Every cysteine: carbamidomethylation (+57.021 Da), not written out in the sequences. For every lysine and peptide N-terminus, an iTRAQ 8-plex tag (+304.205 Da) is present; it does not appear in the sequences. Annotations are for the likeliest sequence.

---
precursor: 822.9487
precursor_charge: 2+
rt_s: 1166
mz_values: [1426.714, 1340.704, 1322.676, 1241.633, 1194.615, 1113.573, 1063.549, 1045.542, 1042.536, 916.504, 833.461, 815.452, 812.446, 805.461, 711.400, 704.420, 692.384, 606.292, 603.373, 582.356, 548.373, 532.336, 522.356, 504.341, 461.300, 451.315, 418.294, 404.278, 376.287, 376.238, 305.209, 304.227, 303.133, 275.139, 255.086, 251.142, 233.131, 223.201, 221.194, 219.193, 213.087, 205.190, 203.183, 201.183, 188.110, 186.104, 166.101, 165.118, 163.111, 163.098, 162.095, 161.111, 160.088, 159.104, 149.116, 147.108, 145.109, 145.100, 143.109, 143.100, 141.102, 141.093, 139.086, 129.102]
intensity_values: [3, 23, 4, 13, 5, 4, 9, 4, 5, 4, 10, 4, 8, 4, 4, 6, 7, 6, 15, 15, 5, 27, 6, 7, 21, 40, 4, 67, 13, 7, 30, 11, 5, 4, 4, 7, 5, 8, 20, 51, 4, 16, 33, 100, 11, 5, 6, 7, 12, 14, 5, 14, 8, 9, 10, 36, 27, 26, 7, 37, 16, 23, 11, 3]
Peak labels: 451.315: y1 | 582.356: y2 | 711.400: y3 | 812.446: y4 | 1042.536: y6 | 1113.573: y7 | 1241.633: y9 | 404.278: b1 | 461.300: b2 | 532.336: b3 | 603.373: b4 | 704.420: b5 | 833.461: b6 | 1063.549: b8 | 815.452: b6-18 | 916.504: b7-18 | 1045.542: b8-18 | 376.287: a1 | 504.341: a3 | 305.209: intact tag
ID: VGAATETEMK (prob. 90%)
Mods: only the fixed ones | Chemical formula: C56[13C]14H121N17[15N]2O23S | Backbone bonds with an ion: 9 of 9 | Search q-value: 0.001 | Taxon: Microcystis aeruginosa | Order not fixed by the main ion series: none

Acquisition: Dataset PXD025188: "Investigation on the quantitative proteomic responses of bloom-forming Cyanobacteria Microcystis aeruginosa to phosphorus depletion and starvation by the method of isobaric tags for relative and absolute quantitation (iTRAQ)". The sample was taken from Microcystis aeruginosa. Sample details: strain: FACHB-905; material: cells; medium: BG-11 with varied phosphorus; time: 7 days; mixed conditions: phosphorus 5.4 mg/L (2 replicates), 0.054 mg/L (3 replicates), 0 mg/L (3 replicates); fraction: SCX fraction 6. The enzyme used for digestion was trypsin. Spectra from Q Exactive HF, fragmentation method HCD.